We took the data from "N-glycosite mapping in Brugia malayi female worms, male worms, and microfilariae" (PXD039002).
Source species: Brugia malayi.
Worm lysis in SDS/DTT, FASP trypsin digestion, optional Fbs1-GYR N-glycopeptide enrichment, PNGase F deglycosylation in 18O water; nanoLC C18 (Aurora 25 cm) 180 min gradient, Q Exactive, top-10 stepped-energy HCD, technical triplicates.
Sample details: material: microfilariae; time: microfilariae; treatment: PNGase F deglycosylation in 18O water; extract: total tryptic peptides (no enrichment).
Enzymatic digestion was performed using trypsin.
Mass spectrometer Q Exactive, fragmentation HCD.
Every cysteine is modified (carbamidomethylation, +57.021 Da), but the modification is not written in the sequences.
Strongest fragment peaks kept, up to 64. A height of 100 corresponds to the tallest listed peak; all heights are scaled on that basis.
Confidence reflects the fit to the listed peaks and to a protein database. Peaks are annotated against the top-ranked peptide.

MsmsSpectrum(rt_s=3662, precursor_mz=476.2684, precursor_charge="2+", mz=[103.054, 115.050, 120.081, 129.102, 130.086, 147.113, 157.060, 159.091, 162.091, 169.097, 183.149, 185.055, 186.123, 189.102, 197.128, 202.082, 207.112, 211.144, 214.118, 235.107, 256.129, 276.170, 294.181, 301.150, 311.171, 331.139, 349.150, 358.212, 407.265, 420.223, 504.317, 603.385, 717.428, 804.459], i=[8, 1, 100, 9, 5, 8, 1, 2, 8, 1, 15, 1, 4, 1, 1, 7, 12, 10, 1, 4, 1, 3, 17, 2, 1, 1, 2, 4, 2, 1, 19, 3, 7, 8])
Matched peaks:
* 147.113 = y1 +K
* 294.181 = y2 +F
* 407.265 = y3 +I
* 504.317 = y4 +P
* 603.385 = y5 +V
* 717.428 = y6 +N
* 804.459 = y7 +S
* 235.107 = b2 +FS
* 349.150 = b3 +N
* 129.102 = y1-H2O
* 130.086 = y1-NH3
* 276.170 = y2-H2O
* 331.139 = b3-H2O
* 207.112 = a2
* 183.149 = internal PI-CO
* 186.123 = internal NV-CO
* 197.128 = internal VP
* 202.082 = internal SN
* 211.144 = internal PI
* 214.118 = internal NV
* 301.150 = internal SNV
* 311.171 = internal NVP
* 358.212 = internal PIF
* 120.081 = imm F
Assignment: FSNVPIFK [high, 99%]
Modifications: none; Chemical formula: C47H70N10O11; Cleavages seen: 7 of 7; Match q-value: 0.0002; Observed mass: 950.522 Da